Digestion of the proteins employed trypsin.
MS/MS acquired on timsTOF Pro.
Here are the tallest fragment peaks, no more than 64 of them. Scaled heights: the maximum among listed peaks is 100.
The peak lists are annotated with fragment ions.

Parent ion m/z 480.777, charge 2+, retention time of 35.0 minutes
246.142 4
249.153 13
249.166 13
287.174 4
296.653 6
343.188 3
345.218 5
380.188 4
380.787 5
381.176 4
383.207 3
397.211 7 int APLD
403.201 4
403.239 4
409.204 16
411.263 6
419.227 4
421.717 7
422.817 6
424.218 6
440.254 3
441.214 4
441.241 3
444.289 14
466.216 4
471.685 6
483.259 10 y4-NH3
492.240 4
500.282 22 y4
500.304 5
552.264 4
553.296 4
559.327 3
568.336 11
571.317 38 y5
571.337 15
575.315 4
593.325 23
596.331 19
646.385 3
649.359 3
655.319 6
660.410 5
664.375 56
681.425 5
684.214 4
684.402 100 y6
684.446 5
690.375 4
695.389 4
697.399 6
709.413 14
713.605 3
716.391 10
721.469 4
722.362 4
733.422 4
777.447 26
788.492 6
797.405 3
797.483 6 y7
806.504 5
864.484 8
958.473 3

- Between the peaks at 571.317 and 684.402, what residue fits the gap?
  Spacing 113.085 -> leucine or isoleucine (L/I), residue mass 113.084.

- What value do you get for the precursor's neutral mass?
  959.539 Da, i.e. (m/z − 1.00728) × 2.

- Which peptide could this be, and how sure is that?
  YILAPLDR (confidence 0.95)

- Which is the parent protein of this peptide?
  Formamidopyrimidine-DNA glycosylase (mutM, B8GVY4), residues 59 to 66.

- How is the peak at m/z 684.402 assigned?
  It is y6 at m/z 684.402: the last 6 residues (LAPLDR), charge 1+.

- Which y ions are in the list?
  y4, y5, y6 and y7.

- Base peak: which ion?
  You are looking at y6 at m/z 684.402, which corresponds to the last 6 residues (LAPLDR), charge 1+.